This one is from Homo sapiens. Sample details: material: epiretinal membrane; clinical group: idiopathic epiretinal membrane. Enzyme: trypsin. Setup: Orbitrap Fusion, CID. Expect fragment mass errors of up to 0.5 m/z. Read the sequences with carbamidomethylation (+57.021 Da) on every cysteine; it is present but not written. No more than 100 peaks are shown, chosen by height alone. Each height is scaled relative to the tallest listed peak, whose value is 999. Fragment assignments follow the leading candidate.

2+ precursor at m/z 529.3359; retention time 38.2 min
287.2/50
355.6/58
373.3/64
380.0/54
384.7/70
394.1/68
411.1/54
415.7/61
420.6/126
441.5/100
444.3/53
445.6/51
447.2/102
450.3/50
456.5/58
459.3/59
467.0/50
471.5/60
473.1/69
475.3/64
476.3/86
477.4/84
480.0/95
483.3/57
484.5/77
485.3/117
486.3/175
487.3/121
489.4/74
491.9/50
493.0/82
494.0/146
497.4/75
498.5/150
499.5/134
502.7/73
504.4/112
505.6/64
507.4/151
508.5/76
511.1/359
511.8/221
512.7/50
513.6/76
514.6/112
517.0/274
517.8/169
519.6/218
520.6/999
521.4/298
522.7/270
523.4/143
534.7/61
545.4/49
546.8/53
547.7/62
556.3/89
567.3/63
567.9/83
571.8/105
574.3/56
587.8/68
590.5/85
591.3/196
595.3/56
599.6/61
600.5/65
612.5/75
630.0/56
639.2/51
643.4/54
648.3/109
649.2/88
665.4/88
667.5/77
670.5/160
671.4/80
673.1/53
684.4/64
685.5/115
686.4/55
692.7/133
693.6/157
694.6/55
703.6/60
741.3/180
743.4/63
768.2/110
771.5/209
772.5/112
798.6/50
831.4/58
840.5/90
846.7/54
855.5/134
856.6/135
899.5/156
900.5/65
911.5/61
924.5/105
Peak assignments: 287.2 b4, 373.3 y3, 459.3 b6, 486.3 y4, 494.0 y10^2+, 520.6 p-H2O^2+, 670.5 y6, 671.4 y6 M+1, 685.5 b8, 686.4 b8 M+1, 771.5 y7, 772.5 y7 M+1, 798.6 b9, 899.5 y9, 900.5 y9 M+1, 911.5 b10
Potential peptides:
1) ASGATALLLLK, probability 0.99
Elemental formula: C48H88N12O14
Monoisotopic mass: 1056.6543 Da
Precursor error: +2.8 ppm
Share of listed intensity explained: 24%
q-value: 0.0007
Source protein: Serpin E3 (SERPINE3, A8MV23)
Residues: 358-368
Protein's organism: Homo sapiens
Precursor neutral mass: 1056.657 Da
Residues whose order the peaks leave open: G3-A4